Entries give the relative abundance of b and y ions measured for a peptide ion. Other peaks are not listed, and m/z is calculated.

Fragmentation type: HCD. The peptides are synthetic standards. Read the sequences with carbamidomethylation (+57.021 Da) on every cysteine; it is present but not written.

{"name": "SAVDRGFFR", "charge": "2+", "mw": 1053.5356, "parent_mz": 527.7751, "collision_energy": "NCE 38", "peak_mz": [159.076, 175.119, 258.145, 322.187, 341.693, 373.172, 399.206, 448.741, 469.256, 484.259, 526.277, 529.273, 586.294, 682.378, 733.363, 797.405, 880.431], "h": [51, 91, 7, 10, 100, 5, 6, 6, 9, 7, 67, 12, 8, 1, 27, 2, 34], "label": ["b2", "y1", "b3", "y2", "y5²⁺", "b4", "y6²⁺", "y7²⁺", "y3", "y8²⁺", "y4", "b5", "b6", "y5", "b7", "y6", "b8"]}

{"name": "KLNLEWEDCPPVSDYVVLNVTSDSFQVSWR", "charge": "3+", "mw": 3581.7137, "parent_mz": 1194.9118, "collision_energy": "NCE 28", "peak_mz": [175.119, 361.198, 448.230, 547.299, 598.356, 675.357, 691.824, 741.358, 784.435, 822.426, 842.388, 909.458, 913.478, 923.919, 973.454, 1022.988, 1024.485, 1028.505, 1111.517, 1188.535, 1212.564, 1236.609, 1311.633, 1425.676, 1481.709, 1538.760, 1637.828], "h": [41, 19, 74, 28, 14, 14, 9, 18, 11, 20, 18, 48, 9, 12, 19, 8, 34, 21, 45, 44, 100, 10, 39, 43, 14, 29, 16], "label": ["y1", "y2", "y3", "y4", "b5", "y5", "b11²⁺", "b12²⁺", "b6", "y6", "b14²⁺", "y7", "b7", "b15²⁺", "b16²⁺", "b17²⁺", "y8", "b8", "y9", "b9", "y10", "b21²⁺", "y11", "y12", "b12", "y13", "y14"]}

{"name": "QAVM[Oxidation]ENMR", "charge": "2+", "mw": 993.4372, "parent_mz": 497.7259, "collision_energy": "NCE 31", "peak_mz": [175.119, 200.103, 299.171, 306.159, 348.644, 398.178, 420.202, 549.245, 696.280, 795.349, 866.386], "h": [48, 71, 9, 21, 49, 43, 56, 96, 100, 60, 20], "label": ["y1", "b2", "b3", "y2", "y5²⁺", "y6²⁺", "y3", "y4", "y5", "y6", "y7"]}

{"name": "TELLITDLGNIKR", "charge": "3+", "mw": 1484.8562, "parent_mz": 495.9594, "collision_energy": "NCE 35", "peak_mz": [175.119, 231.098, 294.185, 303.214, 344.182, 350.727, 408.240, 457.266, 458.764, 515.306, 530.341, 571.848, 587.362, 628.390, 700.446, 815.473, 899.508, 916.521, 1029.605], "h": [41, 100, 5, 11, 34, 24, 10, 8, 53, 48, 9, 26, 50, 20, 42, 36, 7, 79, 30], "label": ["y1", "b2", "y5²⁺", "y2", "b3", "y6²⁺", "y7²⁺", "b4", "y8²⁺", "y9²⁺", "y4", "y10²⁺", "y5", "y11²⁺", "y6", "y7", "b8", "y8", "y9"]}

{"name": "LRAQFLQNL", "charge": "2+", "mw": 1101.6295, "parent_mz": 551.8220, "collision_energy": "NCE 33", "peak_mz": [132.102, 235.148, 246.145, 270.192, 308.682, 341.230, 365.224, 374.203, 429.253, 469.288, 486.275, 616.357, 634.356, 729.441, 857.499, 971.542, 989.553], "h": [15, 4, 31, 8, 7, 4, 9, 4, 4, 39, 3, 100, 1, 98, 93, 21, 2], "label": ["y1", "b4²⁺", "y2", "b2", "b5²⁺", "b3", "b6²⁺", "y3", "b7²⁺", "b4", "b8²⁺", "b5", "y5", "b6", "b7", "b8", "y8"]}

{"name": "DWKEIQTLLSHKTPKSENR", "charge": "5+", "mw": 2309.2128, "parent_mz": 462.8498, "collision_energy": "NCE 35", "peak_mz": [175.119, 253.122, 280.129, 289.162, 302.114, 317.169, 320.514, 336.671, 365.696, 366.200, 395.211, 400.701, 416.220, 418.204, 430.208, 432.905, 451.238, 470.600, 480.267, 504.283, 505.237, 546.969, 548.797, 559.251, 592.313, 633.331, 648.855, 672.335, 705.397, 730.384, 732.403, 755.920, 800.394, 819.950, 831.432, 959.527], "h": [38, 7, 6, 63, 36, 7, 4, 3, 62, 65, 47, 2, 30, 18, 16, 63, 1, 32, 28, 47, 77, 3, 49, 60, 100, 14, 88, 18, 17, 61, 5, 11, 2, 2, 32, 16], "label": ["y1", "y4²⁺", "b4²⁺", "y2", "b2", "y5²⁺", "y8³⁺", "b5²⁺", "y6²⁺", "y9³⁺", "y10³⁺", "b6²⁺", "y7²⁺", "y3", "b3", "y11³⁺", "b11³⁺", "y12³⁺", "y8²⁺", "y13³⁺", "y4", "y14³⁺", "y9²⁺", "b4", "y10²⁺", "y5", "y11²⁺", "b5", "y12²⁺", "y6", "y18³⁺", "y13²⁺", "b6", "y14²⁺", "y7", "y8"]}

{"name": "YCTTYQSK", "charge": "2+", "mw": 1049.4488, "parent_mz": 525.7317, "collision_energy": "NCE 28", "peak_mz": [147.113, 234.145, 263.137, 313.661, 324.101, 362.203, 364.185, 425.149, 444.200, 525.267, 626.314, 689.260, 727.362, 817.319, 887.393], "h": [2, 7, 1, 1, 40, 5, 1, 3, 14, 12, 20, 1, 100, 1, 25], "label": ["y1", "y2", "y4²⁺", "y5²⁺", "b2", "y3", "y6²⁺", "b3", "y7²⁺", "y4", "y5", "b5", "y6", "b6", "y7"]}

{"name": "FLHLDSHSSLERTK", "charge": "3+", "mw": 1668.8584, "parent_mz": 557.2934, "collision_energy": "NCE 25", "peak_mz": [147.113, 248.160, 261.160, 398.219, 404.262, 410.730, 425.714, 469.230, 479.259, 511.303, 512.746, 522.775, 533.304, 569.288, 580.289, 626.330, 633.809, 636.831, 646.388, 705.360, 713.362, 733.420, 761.902, 762.384, 820.452, 850.421], "h": [5, 1, 15, 20, 2, 7, 19, 13, 3, 4, 5, 39, 5, 2, 15, 15, 2, 50, 6, 100, 8, 14, 6, 4, 16, 2], "label": ["y1", "y2", "b2", "b3", "y3", "y7²⁺", "b7²⁺", "b8²⁺", "y8²⁺", "b4", "b9²⁺", "y9²⁺", "y4", "b10²⁺", "y10²⁺", "b5", "b11²⁺", "y11²⁺", "y5", "y12²⁺", "b6", "y6", "y13²⁺", "b13²⁺", "y7", "b7"]}

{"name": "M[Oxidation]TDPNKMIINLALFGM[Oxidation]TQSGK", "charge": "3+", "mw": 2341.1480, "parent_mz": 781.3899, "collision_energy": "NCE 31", "peak_mz": [147.113, 204.134, 249.090, 291.166, 364.117, 419.225, 436.203, 492.745, 520.273, 530.762, 587.783, 644.325, 667.308, 679.844, 703.308, 724.329, 736.386, 834.348, 871.398, 947.432, 984.482, 1055.519, 1060.517, 1168.603, 1174.559, 1282.646, 1358.681], "h": [29, 12, 39, 26, 35, 14, 19, 10, 26, 20, 100, 67, 14, 25, 22, 100, 9, 25, 99, 43, 71, 50, 29, 9, 31, 10, 9], "label": ["y1", "y2", "b2", "y3", "b3", "y4", "y8²⁺", "y9²⁺", "y5", "b9²⁺", "b10²⁺", "b11²⁺", "y6", "b12²⁺", "b6", "y7", "b13²⁺", "b7", "y8", "b8", "y9", "y10", "b9", "y11", "b10", "y12", "b12"]}

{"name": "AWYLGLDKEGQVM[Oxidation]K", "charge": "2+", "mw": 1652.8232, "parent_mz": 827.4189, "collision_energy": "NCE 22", "peak_mz": [147.113, 258.124, 294.148, 393.217, 421.187, 521.275, 534.271, 560.787, 578.297, 591.293, 617.329, 631.314, 680.848, 698.861, 704.377, 707.339, 754.366, 791.900, 819.404, 835.434, 947.499, 950.461, 1063.545, 1076.541, 1120.567, 1233.651, 1261.621, 1360.690, 1396.714, 1507.725], "h": [15, 80, 51, 23, 100, 5, 22, 11, 25, 18, 32, 4, 7, 97, 21, 16, 11, 12, 60, 40, 4, 32, 14, 15, 65, 24, 11, 14, 13, 4], "label": ["y1", "b2", "y2", "y3", "b3", "y4", "b4", "y10²⁺", "y5", "b5", "y11²⁺", "b11²⁺", "b12²⁺", "y12²⁺", "b6", "y6", "b13²⁺", "y13²⁺", "b7", "y7", "b8", "y8", "y9", "b9", "y10", "y11", "b11", "b12", "y12", "b13"]}

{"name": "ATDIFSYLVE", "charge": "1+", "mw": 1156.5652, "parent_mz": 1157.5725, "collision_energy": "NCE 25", "peak_mz": [148.060, 247.129, 288.119, 360.213, 401.203, 523.276, 548.271, 610.308, 635.304, 757.377, 798.367, 870.461, 911.451, 1010.519], "h": [1, 10, 12, 4, 26, 11, 27, 23, 23, 8, 87, 2, 100, 46], "label": ["y1", "y2", "b3", "y3", "b4", "y4", "b5", "y5", "b6", "y6", "b7", "y7", "b8", "b9"]}

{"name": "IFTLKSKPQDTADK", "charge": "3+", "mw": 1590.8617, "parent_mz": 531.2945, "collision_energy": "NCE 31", "peak_mz": [147.113, 261.160, 262.140, 333.177, 362.207, 387.685, 434.225, 451.733, 458.287, 475.292, 495.249, 549.251, 559.296, 579.830, 603.386, 615.838, 630.353, 666.362, 677.310, 690.419, 723.385, 739.896, 774.363, 818.513, 902.458, 989.490, 1117.585, 1230.669], "h": [22, 35, 8, 3, 16, 16, 13, 3, 1, 1, 10, 6, 49, 2, 1, 30, 1, 100, 3, 1, 12, 43, 28, 1, 4, 14, 4, 1], "label": ["y1", "b2", "y2", "y3", "b3", "y7²⁺", "y4", "y8²⁺", "b8²⁺", "b4", "y9²⁺", "y5", "y10²⁺", "b10²⁺", "b5", "y11²⁺", "b11²⁺", "y12²⁺", "y6", "b6", "b13²⁺", "y13²⁺", "y7", "b7", "y8", "y9", "y10", "y11"]}